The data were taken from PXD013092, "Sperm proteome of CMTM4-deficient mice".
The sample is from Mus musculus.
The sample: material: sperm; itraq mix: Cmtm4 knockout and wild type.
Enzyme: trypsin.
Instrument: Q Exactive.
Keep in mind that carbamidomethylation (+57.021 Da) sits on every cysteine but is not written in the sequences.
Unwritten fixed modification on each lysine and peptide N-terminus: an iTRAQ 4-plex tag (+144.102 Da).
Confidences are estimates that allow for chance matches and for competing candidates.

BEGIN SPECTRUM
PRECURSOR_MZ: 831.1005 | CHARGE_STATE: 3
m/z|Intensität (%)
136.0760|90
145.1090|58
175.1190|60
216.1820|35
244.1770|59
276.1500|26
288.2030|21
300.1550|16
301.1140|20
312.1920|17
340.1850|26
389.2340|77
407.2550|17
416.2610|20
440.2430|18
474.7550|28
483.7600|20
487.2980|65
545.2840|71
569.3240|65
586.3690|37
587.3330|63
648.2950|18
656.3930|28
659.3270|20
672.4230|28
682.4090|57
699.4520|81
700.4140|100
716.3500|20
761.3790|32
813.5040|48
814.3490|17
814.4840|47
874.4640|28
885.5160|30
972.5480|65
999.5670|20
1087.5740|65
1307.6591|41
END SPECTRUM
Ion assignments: 175.1190 -> y1+ +R | 288.2030 -> y2+ +L | 416.2610 -> y3+ +Q | 487.2980 -> y4+ +A | 586.3690 -> y5+ +V | 699.4520 -> y6+ +L | 814.4840 -> y7+ +D | 885.5160 -> y8+ +A | 972.5480 -> y9+ +S | 1087.5740 -> y10+ +D | 1307.6591 -> y12+ +GY | 276.1500 -> b1+ +M | 389.2340 -> b2+ +L | 587.3330 -> b4+ +PT | 700.4140 -> b5+ +I | 813.5040 -> b6+ +I | 999.5670 -> b8+ +AD | 569.3240 -> b4-H2O+ | 682.4090 -> b5-H2O+ | 672.4230 -> a5+ | 300.1550 -> int IAD | 301.1140 -> int ADN | 312.1920 -> int LPT | 136.0760 -> immonium Y | 145.1090 -> whole tag
Assignment: MLPTIIADNAGYDSADLVAQLR
Assignment confidence: very high
Competing matches: none
Mods: only the fixed ones; Formula: C106[13C]3H179N28[15N]O35S; Explained intensity: 74%; Bonds covered: 17 of 21; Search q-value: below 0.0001; Source protein: T-complex protein 1 subunit beta (Cct2, P80314); Protein positions: 445-466; Protein's organism: Mus musculus; Measured neutral mass: 2490.280 Da